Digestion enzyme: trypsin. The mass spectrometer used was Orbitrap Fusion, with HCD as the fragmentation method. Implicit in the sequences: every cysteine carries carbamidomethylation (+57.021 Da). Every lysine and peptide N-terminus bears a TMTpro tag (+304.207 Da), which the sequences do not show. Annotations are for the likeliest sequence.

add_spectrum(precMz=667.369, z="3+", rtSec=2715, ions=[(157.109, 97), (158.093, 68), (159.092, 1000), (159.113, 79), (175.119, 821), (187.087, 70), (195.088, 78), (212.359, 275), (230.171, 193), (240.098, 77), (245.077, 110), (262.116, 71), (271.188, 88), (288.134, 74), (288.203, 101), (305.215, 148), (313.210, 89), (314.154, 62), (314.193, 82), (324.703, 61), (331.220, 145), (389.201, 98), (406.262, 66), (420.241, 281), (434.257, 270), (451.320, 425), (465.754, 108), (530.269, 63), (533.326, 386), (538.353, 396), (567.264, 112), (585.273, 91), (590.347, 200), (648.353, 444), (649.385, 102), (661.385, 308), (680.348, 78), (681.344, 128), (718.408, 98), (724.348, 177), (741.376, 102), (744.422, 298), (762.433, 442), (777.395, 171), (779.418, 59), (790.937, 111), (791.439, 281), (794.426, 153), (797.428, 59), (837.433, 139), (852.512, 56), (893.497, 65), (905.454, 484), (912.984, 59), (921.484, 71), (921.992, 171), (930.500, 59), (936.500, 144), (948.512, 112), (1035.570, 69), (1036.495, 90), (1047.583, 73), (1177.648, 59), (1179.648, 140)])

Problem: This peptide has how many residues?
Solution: Its length is 15 residues.

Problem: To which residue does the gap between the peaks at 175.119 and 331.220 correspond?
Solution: The difference is 156.101, which corresponds to arginine (R), residue mass 156.101.

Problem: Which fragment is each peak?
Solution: {"y1-H2O": 157.109, "y1-NH3": 158.093, "imm W": 159.092, "y1": 175.119, "internal-GH": 195.088, "internal-TW": 288.134, "whole tag": 305.215, "y2-H2O": 313.210, "y2-NH3": 314.193, "y2": 331.220, "b1": 420.241, "y4-NH3": 530.269, "b2": 533.326, "b3": 590.347, "b4": 661.385, "b11-H2O^2": 718.408, "y6-NH3": 724.348, "y6": 741.376, "b5-H2O": 744.422, "b5": 762.433, "y14^2": 790.937, "y7-NH3": 837.433, "b6-H2O": 930.500, "y8-NH3": 936.500, "b6": 948.512, "y9-NH3": 1035.570, "b7": 1047.583}

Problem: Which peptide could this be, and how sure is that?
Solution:
* DLGATWVVLGHSERR (confidence 0.99)
Probably mixed in: EVDEQMLSVQSK, 3+, precursor 667.70. Ions: y1 451.320, y2 538.353, b3 648.353, b4 777.395, y5 852.512, b5 905.454, b6 1036.495